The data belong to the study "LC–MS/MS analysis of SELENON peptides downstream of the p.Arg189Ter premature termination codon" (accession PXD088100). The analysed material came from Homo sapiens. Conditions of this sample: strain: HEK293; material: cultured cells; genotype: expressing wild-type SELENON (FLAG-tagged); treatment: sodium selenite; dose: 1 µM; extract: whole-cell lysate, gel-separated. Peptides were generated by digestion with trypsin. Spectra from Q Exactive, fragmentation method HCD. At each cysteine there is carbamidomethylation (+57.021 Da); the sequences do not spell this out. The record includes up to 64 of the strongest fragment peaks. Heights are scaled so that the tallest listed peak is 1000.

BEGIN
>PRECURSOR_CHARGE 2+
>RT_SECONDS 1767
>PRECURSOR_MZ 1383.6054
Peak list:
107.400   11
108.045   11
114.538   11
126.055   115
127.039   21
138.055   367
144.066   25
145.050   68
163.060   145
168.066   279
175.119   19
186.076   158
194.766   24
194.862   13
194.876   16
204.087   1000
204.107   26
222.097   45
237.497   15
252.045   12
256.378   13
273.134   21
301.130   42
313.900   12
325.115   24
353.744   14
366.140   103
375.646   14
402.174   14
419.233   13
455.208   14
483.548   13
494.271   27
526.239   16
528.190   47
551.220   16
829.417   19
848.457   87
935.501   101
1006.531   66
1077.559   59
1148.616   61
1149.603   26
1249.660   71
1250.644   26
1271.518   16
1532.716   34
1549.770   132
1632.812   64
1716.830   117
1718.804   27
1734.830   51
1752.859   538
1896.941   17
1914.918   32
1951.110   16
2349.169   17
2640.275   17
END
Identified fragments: 175.119 = y1 +R; 494.271 = y4 +FAT; 848.457 = y8; 935.501 = y9 +S; 1006.531 = y10 +A; 1077.559 = y11 +A; 1148.616 = y12 +A; 1249.660 = y13 +T; 301.130 = b2 +NW; 402.174 = b3 +T; 455.208 = b4-H2O; 526.239 = b5-H2O; 273.134 = a2; 138.055 = HexNAc fragment; 144.066 = HexNAc fragment; 168.066 = HexNAc-2H2O; 186.076 = HexNAc-H2O; 204.087 = HexNAc; 366.140 = HexHexNAc; 528.190 = Hex2HexNAc; 1549.770 = Y0; 1752.859 = Y1
Top candidate: N[Glycan:HexNAc2Hex5]WTAAASPSAVFATR, probability 90%
Backbone bonds with an ion: 8 of 14; Residues whose order the peaks leave open: N1-W2, P8-V11, F12-T14